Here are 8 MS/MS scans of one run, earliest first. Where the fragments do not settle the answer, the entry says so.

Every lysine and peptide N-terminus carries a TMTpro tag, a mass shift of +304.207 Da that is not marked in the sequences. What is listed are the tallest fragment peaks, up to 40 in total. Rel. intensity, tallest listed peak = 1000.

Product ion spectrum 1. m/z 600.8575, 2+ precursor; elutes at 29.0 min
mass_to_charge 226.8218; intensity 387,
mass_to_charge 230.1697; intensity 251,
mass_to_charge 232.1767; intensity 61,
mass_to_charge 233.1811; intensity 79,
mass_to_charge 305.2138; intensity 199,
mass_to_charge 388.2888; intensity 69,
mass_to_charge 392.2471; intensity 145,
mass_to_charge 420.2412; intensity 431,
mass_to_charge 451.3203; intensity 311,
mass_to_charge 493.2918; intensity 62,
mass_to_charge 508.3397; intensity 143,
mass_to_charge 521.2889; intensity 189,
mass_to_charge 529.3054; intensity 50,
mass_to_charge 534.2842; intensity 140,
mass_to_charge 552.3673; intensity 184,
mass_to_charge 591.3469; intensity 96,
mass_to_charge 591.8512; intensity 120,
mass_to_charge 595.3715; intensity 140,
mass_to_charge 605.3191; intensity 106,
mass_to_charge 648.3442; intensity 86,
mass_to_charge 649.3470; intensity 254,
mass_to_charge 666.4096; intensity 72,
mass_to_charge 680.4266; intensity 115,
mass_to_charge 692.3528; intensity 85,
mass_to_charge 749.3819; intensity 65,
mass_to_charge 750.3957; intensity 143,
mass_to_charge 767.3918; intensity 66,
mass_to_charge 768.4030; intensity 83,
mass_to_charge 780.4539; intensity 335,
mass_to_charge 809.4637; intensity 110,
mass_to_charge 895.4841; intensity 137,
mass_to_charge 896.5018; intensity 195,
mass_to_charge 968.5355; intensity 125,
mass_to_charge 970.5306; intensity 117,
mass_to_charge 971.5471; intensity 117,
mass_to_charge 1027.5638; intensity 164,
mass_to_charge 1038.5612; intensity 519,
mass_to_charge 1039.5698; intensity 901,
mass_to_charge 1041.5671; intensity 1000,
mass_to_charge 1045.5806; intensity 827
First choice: unknown

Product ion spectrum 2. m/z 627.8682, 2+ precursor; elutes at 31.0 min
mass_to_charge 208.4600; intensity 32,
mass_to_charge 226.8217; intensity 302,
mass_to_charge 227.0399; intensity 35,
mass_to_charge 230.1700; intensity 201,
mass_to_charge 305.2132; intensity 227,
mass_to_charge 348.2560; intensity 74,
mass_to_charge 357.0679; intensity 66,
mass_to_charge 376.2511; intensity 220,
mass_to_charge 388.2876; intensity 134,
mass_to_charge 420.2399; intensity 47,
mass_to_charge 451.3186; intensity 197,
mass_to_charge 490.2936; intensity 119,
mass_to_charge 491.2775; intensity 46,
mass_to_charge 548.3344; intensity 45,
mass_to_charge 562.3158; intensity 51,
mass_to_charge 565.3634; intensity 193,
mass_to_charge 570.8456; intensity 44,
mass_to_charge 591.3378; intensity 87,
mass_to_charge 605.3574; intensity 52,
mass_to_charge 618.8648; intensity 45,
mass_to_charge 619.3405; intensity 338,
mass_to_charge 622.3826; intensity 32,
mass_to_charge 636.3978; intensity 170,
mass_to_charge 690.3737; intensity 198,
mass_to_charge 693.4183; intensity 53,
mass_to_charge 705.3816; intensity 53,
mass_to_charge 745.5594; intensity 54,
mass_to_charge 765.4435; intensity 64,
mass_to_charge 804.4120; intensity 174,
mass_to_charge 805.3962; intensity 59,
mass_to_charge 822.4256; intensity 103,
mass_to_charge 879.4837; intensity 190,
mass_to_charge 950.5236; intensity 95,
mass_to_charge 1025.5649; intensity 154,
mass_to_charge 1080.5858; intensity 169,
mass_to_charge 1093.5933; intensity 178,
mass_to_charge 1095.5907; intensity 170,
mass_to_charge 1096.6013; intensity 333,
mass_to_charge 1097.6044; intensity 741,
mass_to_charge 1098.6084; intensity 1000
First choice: EGAANGK
Match confidence: 25%
Lower-ranked matches: EGAAGNK, probability 10%
Labelled peaks (top candidate):
mass_to_charge 208.4600; intensity 32; label ?,
mass_to_charge 226.8217; intensity 302; label ?,
mass_to_charge 227.0399; intensity 35; label ?,
mass_to_charge 230.1700; intensity 201; label ?,
mass_to_charge 305.2132; intensity 227; label intact tag,
mass_to_charge 348.2560; intensity 74; label ?,
mass_to_charge 357.0679; intensity 66; label ?,
mass_to_charge 376.2511; intensity 220; label ?,
mass_to_charge 388.2876; intensity 134; label ?,
mass_to_charge 420.2399; intensity 47; label ?,
mass_to_charge 451.3186; intensity 197; label y1,
mass_to_charge 490.2936; intensity 119; label ?,
mass_to_charge 491.2775; intensity 46; label b2,
mass_to_charge 548.3344; intensity 45; label ?,
mass_to_charge 562.3158; intensity 51; label b3,
mass_to_charge 565.3634; intensity 193; label ?,
mass_to_charge 570.8456; intensity 44; label ?,
mass_to_charge 591.3378; intensity 87; label ?,
mass_to_charge 605.3574; intensity 52; label y3-NH3,
mass_to_charge 618.8648; intensity 45; label p-H2O++,
mass_to_charge 619.3405; intensity 338; label ?,
mass_to_charge 622.3826; intensity 32; label y3,
mass_to_charge 636.3978; intensity 170; label ?,
mass_to_charge 690.3737; intensity 198; label ?,
mass_to_charge 693.4183; intensity 53; label y4,
mass_to_charge 705.3816; intensity 53; label ?,
mass_to_charge 745.5594; intensity 54; label ?,
mass_to_charge 765.4435; intensity 64; label ?,
mass_to_charge 804.4120; intensity 174; label b6,
mass_to_charge 805.3962; intensity 59; label ?,
mass_to_charge 822.4256; intensity 103; label ?,
mass_to_charge 879.4837; intensity 190; label ?,
mass_to_charge 950.5236; intensity 95; label ?,
mass_to_charge 1025.5649; intensity 154; label ?,
mass_to_charge 1080.5858; intensity 169; label ?,
mass_to_charge 1093.5933; intensity 178; label ?,
mass_to_charge 1095.5907; intensity 170; label ?,
mass_to_charge 1096.6013; intensity 333; label ?,
mass_to_charge 1097.6044; intensity 741; label ?,
mass_to_charge 1098.6084; intensity 1000; label ?

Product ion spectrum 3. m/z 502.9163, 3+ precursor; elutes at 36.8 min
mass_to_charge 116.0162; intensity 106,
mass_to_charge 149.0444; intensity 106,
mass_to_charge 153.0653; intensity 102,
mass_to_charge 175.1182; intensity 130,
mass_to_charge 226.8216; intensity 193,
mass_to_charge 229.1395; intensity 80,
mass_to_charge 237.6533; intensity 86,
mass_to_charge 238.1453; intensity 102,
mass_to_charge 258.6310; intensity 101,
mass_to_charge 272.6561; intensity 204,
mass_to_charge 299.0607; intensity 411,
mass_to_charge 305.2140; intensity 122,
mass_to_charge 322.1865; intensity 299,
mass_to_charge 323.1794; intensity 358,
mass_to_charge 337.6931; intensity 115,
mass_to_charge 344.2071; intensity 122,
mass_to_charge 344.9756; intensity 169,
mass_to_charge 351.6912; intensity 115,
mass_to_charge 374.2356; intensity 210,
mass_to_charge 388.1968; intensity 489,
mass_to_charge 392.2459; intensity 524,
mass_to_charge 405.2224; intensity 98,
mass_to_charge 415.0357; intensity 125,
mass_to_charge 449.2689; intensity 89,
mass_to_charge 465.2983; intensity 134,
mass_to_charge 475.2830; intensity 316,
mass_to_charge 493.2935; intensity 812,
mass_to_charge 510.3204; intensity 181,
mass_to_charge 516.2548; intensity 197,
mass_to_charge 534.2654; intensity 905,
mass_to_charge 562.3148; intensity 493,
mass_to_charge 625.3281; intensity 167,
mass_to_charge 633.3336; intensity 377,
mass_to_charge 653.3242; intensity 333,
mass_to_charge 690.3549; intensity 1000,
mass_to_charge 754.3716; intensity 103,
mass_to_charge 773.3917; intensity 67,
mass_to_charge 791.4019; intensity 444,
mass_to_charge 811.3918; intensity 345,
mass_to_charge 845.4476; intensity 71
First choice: no confident match

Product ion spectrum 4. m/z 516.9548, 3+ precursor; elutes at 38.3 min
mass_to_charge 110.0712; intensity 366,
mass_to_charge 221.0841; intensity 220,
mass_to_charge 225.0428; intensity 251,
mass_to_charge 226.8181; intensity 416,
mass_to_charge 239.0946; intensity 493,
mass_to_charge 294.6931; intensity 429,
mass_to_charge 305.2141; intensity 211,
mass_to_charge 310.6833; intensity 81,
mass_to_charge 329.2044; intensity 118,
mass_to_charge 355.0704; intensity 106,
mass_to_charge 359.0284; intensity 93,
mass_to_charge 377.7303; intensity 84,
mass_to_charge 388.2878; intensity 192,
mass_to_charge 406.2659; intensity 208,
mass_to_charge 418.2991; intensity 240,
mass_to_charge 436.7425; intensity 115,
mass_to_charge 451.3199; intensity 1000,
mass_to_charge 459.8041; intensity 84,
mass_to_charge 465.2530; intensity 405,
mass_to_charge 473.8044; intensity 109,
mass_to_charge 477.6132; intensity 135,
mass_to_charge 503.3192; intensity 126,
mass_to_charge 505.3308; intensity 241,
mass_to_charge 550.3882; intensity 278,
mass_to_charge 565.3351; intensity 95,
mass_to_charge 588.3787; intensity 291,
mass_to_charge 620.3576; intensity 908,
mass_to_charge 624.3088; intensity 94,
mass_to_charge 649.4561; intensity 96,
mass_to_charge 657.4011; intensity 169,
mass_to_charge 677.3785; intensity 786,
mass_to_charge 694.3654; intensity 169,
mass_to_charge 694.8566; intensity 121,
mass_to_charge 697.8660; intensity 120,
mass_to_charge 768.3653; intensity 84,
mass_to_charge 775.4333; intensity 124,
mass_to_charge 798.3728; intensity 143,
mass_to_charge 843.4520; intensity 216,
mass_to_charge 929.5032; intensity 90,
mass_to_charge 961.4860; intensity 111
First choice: no peptide assigned

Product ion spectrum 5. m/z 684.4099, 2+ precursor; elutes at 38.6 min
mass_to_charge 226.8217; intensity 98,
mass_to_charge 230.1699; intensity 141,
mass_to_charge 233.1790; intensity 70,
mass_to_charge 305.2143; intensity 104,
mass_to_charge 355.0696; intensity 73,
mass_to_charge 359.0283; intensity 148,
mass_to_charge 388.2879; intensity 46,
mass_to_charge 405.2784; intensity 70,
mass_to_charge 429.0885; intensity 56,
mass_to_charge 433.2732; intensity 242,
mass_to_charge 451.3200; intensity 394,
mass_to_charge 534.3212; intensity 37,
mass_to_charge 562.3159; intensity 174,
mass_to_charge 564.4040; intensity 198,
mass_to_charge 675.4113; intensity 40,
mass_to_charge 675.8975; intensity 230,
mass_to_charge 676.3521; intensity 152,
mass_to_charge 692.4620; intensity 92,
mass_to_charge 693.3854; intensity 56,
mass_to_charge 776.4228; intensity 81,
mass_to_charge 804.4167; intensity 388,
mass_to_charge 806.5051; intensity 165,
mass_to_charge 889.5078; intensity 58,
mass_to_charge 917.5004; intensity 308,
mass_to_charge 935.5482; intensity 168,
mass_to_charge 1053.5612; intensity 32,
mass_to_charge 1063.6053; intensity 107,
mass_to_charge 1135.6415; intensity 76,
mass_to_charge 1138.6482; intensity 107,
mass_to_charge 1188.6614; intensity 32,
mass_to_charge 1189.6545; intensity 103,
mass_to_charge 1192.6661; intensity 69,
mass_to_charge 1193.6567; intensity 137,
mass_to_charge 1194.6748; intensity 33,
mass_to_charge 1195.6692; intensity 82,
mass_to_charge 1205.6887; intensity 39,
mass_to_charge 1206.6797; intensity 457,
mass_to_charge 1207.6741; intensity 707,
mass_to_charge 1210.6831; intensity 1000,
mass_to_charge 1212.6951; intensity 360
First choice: QENGALK
Match confidence: 70%
Labelled peaks:
mass_to_charge 226.8217; intensity 98; label ?,
mass_to_charge 230.1699; intensity 141; label ?,
mass_to_charge 233.1790; intensity 70; label ?,
mass_to_charge 305.2143; intensity 104; label intact tag,
mass_to_charge 355.0696; intensity 73; label ?,
mass_to_charge 359.0283; intensity 148; label ?,
mass_to_charge 388.2879; intensity 46; label ?,
mass_to_charge 405.2784; intensity 70; label a1,
mass_to_charge 429.0885; intensity 56; label ?,
mass_to_charge 433.2732; intensity 242; label b1,
mass_to_charge 451.3200; intensity 394; label y1,
mass_to_charge 534.3212; intensity 37; label a2,
mass_to_charge 562.3159; intensity 174; label b2,
mass_to_charge 564.4040; intensity 198; label y2,
mass_to_charge 675.4113; intensity 40; label p-H2O++,
mass_to_charge 675.8975; intensity 230; label p-NH3++,
mass_to_charge 676.3521; intensity 152; label b3,
mass_to_charge 692.4620; intensity 92; label y4,
mass_to_charge 693.3854; intensity 56; label ?,
mass_to_charge 776.4228; intensity 81; label a5,
mass_to_charge 804.4167; intensity 388; label b5,
mass_to_charge 806.5051; intensity 165; label y5,
mass_to_charge 889.5078; intensity 58; label a6,
mass_to_charge 917.5004; intensity 308; label b6,
mass_to_charge 935.5482; intensity 168; label y6,
mass_to_charge 1053.5612; intensity 32; label ?,
mass_to_charge 1063.6053; intensity 107; label ?,
mass_to_charge 1135.6415; intensity 76; label ?,
mass_to_charge 1138.6482; intensity 107; label ?,
mass_to_charge 1188.6614; intensity 32; label ?,
mass_to_charge 1189.6545; intensity 103; label ?,
mass_to_charge 1192.6661; intensity 69; label ?,
mass_to_charge 1193.6567; intensity 137; label ?,
mass_to_charge 1194.6748; intensity 33; label ?,
mass_to_charge 1195.6692; intensity 82; label ?,
mass_to_charge 1205.6887; intensity 39; label ?,
mass_to_charge 1206.6797; intensity 457; label ?,
mass_to_charge 1207.6741; intensity 707; label ?,
mass_to_charge 1210.6831; intensity 1000; label ?,
mass_to_charge 1212.6951; intensity 360; label ?

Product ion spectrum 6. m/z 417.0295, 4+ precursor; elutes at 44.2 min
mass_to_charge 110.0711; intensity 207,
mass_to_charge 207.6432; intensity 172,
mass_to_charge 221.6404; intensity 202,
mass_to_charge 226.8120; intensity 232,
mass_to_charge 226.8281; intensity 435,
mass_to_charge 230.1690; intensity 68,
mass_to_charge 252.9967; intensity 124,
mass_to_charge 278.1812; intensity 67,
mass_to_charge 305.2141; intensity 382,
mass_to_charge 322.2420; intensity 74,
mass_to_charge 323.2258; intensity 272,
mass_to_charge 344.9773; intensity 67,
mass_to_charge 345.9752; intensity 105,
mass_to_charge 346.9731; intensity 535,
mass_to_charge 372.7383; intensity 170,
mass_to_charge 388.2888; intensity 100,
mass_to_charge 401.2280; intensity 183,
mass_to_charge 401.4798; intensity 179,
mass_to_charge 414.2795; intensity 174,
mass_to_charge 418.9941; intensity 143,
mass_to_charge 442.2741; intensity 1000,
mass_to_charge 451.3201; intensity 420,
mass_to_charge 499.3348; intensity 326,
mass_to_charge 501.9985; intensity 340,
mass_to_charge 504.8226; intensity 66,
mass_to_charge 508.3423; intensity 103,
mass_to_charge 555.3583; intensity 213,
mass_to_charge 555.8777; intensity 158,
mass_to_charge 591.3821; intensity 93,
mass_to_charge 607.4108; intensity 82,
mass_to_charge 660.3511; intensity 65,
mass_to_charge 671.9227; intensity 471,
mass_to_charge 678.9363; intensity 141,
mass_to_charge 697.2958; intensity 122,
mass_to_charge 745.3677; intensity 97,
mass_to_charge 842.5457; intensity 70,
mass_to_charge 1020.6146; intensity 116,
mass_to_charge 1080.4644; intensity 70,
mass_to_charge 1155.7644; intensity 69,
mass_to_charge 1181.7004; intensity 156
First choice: unidentified

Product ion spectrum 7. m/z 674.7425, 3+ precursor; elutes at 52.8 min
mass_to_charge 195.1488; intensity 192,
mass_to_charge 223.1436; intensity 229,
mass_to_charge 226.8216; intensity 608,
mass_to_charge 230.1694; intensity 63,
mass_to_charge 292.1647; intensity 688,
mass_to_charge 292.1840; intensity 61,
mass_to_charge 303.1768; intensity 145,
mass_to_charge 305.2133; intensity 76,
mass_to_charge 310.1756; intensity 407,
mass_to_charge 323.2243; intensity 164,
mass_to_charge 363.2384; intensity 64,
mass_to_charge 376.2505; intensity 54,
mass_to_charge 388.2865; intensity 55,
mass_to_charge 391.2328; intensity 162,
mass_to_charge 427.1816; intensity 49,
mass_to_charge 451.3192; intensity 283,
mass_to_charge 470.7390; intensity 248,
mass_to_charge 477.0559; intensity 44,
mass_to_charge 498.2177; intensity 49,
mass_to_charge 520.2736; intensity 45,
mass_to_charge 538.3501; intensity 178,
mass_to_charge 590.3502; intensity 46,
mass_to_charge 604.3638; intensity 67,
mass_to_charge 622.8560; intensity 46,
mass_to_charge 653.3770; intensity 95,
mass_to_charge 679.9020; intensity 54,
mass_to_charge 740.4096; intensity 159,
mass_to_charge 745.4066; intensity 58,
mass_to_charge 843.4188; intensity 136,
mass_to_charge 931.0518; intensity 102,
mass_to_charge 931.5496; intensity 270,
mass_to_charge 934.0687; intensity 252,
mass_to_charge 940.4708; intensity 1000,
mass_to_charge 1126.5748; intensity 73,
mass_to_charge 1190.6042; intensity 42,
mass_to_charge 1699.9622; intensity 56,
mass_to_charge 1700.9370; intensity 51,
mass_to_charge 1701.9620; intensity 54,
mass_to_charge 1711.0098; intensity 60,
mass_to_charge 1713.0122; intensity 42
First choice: no reliable match

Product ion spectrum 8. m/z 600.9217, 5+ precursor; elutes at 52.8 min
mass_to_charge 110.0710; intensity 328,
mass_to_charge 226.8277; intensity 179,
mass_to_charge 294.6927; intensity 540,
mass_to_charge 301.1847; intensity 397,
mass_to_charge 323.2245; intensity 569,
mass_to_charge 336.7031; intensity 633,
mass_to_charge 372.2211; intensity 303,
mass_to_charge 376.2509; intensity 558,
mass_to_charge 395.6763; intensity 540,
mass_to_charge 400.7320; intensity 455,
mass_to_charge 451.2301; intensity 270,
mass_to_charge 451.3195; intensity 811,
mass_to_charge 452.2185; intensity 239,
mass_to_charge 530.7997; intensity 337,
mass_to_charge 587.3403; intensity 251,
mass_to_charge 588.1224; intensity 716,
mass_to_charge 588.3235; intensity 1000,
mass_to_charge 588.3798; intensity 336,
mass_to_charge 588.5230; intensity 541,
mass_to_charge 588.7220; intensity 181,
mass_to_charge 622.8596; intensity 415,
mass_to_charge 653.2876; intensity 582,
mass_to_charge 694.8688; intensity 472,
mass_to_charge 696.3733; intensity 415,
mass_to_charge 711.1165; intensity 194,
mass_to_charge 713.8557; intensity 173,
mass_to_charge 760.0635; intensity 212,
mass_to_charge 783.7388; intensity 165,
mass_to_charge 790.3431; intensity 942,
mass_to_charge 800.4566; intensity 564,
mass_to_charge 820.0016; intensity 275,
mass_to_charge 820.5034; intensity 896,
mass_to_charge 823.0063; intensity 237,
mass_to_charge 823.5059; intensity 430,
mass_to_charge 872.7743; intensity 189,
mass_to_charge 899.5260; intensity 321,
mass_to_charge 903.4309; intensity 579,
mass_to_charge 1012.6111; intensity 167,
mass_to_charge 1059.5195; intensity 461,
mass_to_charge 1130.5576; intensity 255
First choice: none found
A peptide near this m/z would explain some peaks: APQAAGVIHSDFER/3 at m/z 601.32, with 451.2301 is y3 | 653.2876 is y5 | 790.3431 is y6 | 800.4566 is b6 | 899.5260 is b7 | 903.4309 is y7 | 1012.6111 is b8 | 1059.5195 is y9 | 1130.5576 is y10

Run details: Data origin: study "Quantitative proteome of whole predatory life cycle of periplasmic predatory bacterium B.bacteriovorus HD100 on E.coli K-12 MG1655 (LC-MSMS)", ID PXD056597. Organism of origin: Bdellovibrio bacteriovorus HD100. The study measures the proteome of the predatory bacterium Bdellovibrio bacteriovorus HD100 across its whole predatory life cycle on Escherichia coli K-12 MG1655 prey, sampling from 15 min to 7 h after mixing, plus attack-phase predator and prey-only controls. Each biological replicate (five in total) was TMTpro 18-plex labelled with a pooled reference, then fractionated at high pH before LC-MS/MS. Sample details: strain: HD100 and K-12 MG1655; material: cell pellet; genotype: wild type; medium: Ca/HEPES buffer. The digesting enzyme was trypsin. Analysis was carried out on Orbitrap Fusion Lumos.